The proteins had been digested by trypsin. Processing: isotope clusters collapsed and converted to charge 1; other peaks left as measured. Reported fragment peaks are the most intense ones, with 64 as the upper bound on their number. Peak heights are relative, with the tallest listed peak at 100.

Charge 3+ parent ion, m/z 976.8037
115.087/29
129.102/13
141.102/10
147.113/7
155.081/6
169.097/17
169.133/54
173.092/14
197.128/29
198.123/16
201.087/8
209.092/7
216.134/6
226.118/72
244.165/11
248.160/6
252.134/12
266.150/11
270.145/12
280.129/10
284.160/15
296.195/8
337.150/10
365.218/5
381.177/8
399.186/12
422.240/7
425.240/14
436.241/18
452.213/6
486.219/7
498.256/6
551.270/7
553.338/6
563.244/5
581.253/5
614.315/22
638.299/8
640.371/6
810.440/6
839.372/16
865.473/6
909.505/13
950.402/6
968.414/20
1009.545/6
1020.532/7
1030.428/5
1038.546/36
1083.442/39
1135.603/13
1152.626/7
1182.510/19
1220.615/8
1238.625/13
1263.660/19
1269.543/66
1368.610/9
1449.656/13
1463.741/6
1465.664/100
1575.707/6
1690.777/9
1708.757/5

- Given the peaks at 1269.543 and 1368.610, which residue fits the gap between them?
  Observed 99.067, residue mass 99.068, matched to valine (V).

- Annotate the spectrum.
    147.113 y1
  248.160 y2
  436.241 y4
  551.270 y5
  638.299 y6
  839.372 y8
  968.414 y9
  1083.442 y10
  1182.510 y11
  1269.543 y12
  1368.610 y13
  1465.664 y14
  1690.777 y16
  201.087 b2
  1238.625 b12
  1463.741 b14
  129.102 y1-18
  950.402 y9-18
  1575.707 y15-18
  280.129 b3-18
  452.213 b5-18
  581.253 b6-18
  399.186 b8-17^2+
  1220.615 b12-18
  173.092 a2
  270.145 a3
  141.102 int. AP-28
  169.097 int. AP
  169.133 int. PV-28
  197.128 int. PV
  198.123 int. PQ-28
  216.134 int. SK
  226.118 int. PQ
  266.150 int. PVS-18
  284.160 int. PVS
  296.195 int. PVV
  422.240 int. PQPV
  425.240 int. PVVE
  486.219 int. PATES
  498.256 int. PVSVD
  614.315 int. PATESK

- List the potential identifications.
  EAPATESKPVVEPQPVSVDENSSDSTTK, probability 0.95

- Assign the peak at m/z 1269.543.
  The peak at m/z 1269.543 belongs to y12, i.e. the last 12 residues (SVDENSSDSTTK), charge 1+.

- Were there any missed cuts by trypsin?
  No site was missed.